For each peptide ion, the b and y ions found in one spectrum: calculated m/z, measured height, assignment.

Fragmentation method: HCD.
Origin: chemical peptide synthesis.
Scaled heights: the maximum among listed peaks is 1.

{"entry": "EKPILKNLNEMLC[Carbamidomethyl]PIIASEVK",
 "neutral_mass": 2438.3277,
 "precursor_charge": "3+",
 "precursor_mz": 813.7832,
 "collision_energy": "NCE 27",
 "mass": [147.113,246.181,258.145,428.761,462.256,508.776,533.293,565.318,581.366,590.340,646.377,655.860,712.403,759.461,792.418,856.514,929.992,986.534,989.547,1016.544,1043.076,1091.602,1129.629,1179.673,1260.669,1310.714,1389.712,1423.798,1583.828,1616.839],
 "rel_int": [0.029,0.029,0.059,0.147,0.059,0.177,0.132,0.029,0.044,0.044,0.162,0.074,0.132,0.044,0.088,0.912,0.059,0.088,0.029,0.500,0.059,1.000,0.221,0.044,0.074,0.044,0.059,0.059,0.044,0.044],
 "assignment": ["y(1)","y(2)","b(2)","y(8)(2+)","y(4)","y(9)(2+)","y(5)","y(10)(2+)","b(5)","b(10)(2+)","y(6)","b(11)(2+)","b(12)(2+)","y(7)","b(13)(2+)","y(8)","y(16)(2+)","y(17)(2+)","b(17)(2+)","y(9)","y(18)(2+)","y(19)(2+)","y(10)","b(10)","y(11)","b(11)","y(12)","b(12)","b(13)","y(14)"]}

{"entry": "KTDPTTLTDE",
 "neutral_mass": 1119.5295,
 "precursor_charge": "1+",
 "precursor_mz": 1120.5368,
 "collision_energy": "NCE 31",
 "mass": [230.150,263.087,345.177,364.135,543.277,578.267,644.325,757.409,776.367,858.457,891.394,973.484],
 "rel_int": [0.040,0.060,0.460,0.070,0.200,0.060,0.280,0.680,1.000,0.280,0.100,0.490],
 "assignment": ["b(2)","y(2)","b(3)","y(3)","b(5)","y(5)","b(6)","b(7)","y(7)","b(8)","y(8)","b(9)"]}

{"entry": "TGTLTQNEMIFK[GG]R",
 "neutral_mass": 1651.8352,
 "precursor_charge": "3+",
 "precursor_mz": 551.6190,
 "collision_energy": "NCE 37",
 "mass": [159.076,175.119,260.124,282.666,339.208,373.208,404.729,417.257,474.256,564.325,602.314,677.409,716.357,808.450,845.400,937.492,1051.535,1179.594,1280.642],
 "rel_int": [0.180,0.280,0.150,0.010,0.010,0.040,0.010,0.200,0.030,1.000,0.020,0.820,0.020,0.530,0.040,0.160,0.210,0.040,0.030],
 "assignment": ["b(2)","y(1)","b(3)","y(3)(2+)","y(4)(2+)","b(4)","y(5)(2+)","y(2)","b(5)","y(3)","b(6)","y(4)","b(7)","y(5)","b(8)","y(6)","y(7)","y(8)","y(9)"]}

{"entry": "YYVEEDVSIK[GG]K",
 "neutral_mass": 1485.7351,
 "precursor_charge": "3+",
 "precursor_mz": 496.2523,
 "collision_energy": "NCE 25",
 "mass": [147.113,251.671,295.187,327.134,344.721,389.251,426.202,502.335,531.277,555.245,580.812,589.367,662.343,684.288,688.435,799.314,803.462,898.383,932.505,1061.547],
 "rel_int": [0.160,0.030,0.100,0.330,0.060,0.340,0.100,0.260,0.100,0.080,0.240,1.000,0.070,0.080,0.090,0.540,0.100,0.060,0.180,0.100],
 "assignment": ["y(1)","y(3)(2+)","y(4)(2+)","b(2)","y(5)(2+)","y(2)","b(3)","y(3)","y(8)(2+)","b(4)","y(9)(2+)","y(4)","y(10)(2+)","b(5)","y(5)","b(6)","y(6)","b(7)","y(7)","y(8)"]}

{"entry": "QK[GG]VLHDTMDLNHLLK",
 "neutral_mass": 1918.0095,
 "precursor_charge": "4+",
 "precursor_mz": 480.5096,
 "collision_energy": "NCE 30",
 "mass": [147.113,255.674,260.197,312.695,369.237,373.281,418.225,426.751,446.227,470.272,483.922,492.271,510.340,516.253,516.945,542.795,553.947,591.642,591.782,597.658,600.308,624.383,668.838,705.346,725.380,737.467,774.914,830.417,852.494,983.534,1199.609],
 "rel_int": [1.000,0.470,0.480,0.210,0.600,0.460,0.090,0.160,0.430,0.070,0.190,0.200,0.570,0.100,0.210,0.320,0.050,0.170,0.370,0.110,0.720,0.580,0.520,0.110,0.180,0.200,0.120,0.070,0.490,0.140,0.070],
 "assignment": ["y(1)","y(4)(2+)","y(2)","y(5)(2+)","y(6)(2+)","y(3)","b(6)(2+)","y(7)(2+)","y(11)(3+)","b(3)","y(12)(3+)","y(8)(2+)","y(4)","b(12)(3+)","y(13)(3+)","y(9)(2+)","b(13)(3+)","b(14)(3+)","b(9)(2+)","y(14)(3+)","y(10)(2+)","y(5)","y(11)(2+)","b(11)(2+)","y(12)(2+)","y(6)","y(13)(2+)","b(13)(2+)","y(7)","y(8)","y(10)"]}

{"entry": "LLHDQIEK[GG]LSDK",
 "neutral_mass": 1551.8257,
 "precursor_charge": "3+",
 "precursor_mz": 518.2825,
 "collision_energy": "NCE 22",
 "mass": [147.113,227.175,262.140,304.164,349.172,352.701,360.706,364.234,417.222,425.227,462.256,479.261,537.793,546.296,595.307,602.838,607.320,646.354,663.836,703.867,704.394,720.404,833.436,849.446,946.520],
 "rel_int": [0.100,0.150,0.060,0.040,0.260,0.100,0.080,0.070,0.120,0.140,0.390,0.070,0.070,0.310,0.100,0.170,0.370,0.060,1.000,0.140,0.500,0.560,0.400,0.130,0.030],
 "assignment": ["y(1)","b(2)","y(2)","b(5)(2+)","y(3)","y(5)(2+)","b(6)(2+)","b(3)","y(6)(2+)","b(7)(2+)","y(4)","b(4)","y(8)(2+)","b(8)(2+)","y(9)(2+)","b(9)(2+)","b(5)","b(10)(2+)","y(10)(2+)","b(11)(2+)","y(5)","b(6)","y(6)","b(7)","y(7)"]}

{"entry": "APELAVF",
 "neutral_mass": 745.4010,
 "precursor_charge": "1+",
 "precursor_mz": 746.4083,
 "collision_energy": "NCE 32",
 "mass": [166.086,169.097,265.155,298.140,411.224,482.261,581.329],
 "rel_int": [0.100,0.250,0.080,0.860,1.000,0.880,0.420],
 "assignment": ["y(1)","b(2)","y(2)","b(3)","b(4)","b(5)","b(6)"]}